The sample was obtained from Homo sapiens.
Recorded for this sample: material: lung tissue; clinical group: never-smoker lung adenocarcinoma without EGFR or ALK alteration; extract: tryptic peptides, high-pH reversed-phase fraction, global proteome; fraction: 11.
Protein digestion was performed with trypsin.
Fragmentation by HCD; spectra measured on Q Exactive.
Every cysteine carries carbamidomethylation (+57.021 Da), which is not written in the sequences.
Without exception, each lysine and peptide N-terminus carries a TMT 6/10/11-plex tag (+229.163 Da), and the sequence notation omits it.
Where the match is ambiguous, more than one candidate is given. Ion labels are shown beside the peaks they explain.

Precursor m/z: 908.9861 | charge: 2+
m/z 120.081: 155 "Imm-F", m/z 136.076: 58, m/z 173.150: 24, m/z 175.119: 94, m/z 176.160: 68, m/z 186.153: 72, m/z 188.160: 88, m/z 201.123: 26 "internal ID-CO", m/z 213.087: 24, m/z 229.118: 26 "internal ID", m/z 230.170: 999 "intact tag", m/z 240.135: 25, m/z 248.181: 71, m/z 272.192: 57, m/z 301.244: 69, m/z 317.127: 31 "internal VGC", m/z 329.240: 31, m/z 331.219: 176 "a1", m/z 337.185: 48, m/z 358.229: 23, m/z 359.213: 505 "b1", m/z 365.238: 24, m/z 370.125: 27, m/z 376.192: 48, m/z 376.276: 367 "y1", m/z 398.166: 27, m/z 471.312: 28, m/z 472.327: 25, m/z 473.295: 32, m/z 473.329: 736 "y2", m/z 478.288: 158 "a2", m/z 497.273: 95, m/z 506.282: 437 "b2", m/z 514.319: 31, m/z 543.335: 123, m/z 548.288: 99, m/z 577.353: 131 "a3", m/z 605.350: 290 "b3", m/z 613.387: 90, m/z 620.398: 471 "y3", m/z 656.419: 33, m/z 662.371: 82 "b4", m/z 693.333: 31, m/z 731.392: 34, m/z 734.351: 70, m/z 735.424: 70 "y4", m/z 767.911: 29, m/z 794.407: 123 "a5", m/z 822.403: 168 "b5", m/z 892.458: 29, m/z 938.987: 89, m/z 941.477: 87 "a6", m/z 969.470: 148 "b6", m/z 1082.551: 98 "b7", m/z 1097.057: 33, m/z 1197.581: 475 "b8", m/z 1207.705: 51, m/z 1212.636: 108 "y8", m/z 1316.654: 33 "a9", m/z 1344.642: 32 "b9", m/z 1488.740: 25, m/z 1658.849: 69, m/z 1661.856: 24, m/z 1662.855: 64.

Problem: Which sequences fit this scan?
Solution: EFVGCFIDFPK - high